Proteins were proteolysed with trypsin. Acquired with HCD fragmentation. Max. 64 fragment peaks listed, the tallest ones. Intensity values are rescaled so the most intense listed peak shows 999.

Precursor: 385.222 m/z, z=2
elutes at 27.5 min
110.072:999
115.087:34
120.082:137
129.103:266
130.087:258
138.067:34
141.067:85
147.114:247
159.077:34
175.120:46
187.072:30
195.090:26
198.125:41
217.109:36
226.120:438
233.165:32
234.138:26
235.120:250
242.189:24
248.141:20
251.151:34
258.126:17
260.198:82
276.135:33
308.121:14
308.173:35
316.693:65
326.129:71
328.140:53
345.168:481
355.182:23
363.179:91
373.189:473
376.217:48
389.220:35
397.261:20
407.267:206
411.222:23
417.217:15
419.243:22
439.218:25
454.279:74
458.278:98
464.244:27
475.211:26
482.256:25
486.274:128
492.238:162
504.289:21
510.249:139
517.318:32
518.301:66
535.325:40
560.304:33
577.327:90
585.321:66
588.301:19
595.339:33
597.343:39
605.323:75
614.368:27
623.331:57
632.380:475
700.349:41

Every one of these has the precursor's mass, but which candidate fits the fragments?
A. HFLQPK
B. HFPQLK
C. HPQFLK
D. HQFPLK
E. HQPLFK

Option C. Series b and y, matched ions: 4 for A, 6 for B, 10 for C, 6 for D and 6 for E.

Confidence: very high
Fragment assignments: y1+ at 147.11; y2+ at 260.20; y3+ at 407.27; y4+ at 535.33; y5+ at 632.38; y5++ at 316.69; b2+ at 235.12; b3+ at 363.18; b4+ at 510.25; b5+ at 623.33; y1-H2O+ at 129.10; y1-NH3+ at 130.09; y2-H2O+ at 242.19; y4-H2O+ at 517.32; y4-NH3+ at 518.30; b2-H2O+ at 217.11; b3-H2O+ at 345.17; b4-H2O+ at 492.24; b5-H2O+ at 605.32; a4+ at 482.26; a5+ at 595.34; p-H2O++ at 376.22; internal PQ-CO at 198.13; internal PQ at 226.12; internal QF-CO at 248.14; internal QF at 276.14; internal PQF at 373.19; internal QFL at 389.22; internal PQFL at 486.27; imm(H) at 110.07; imm(F) at 120.08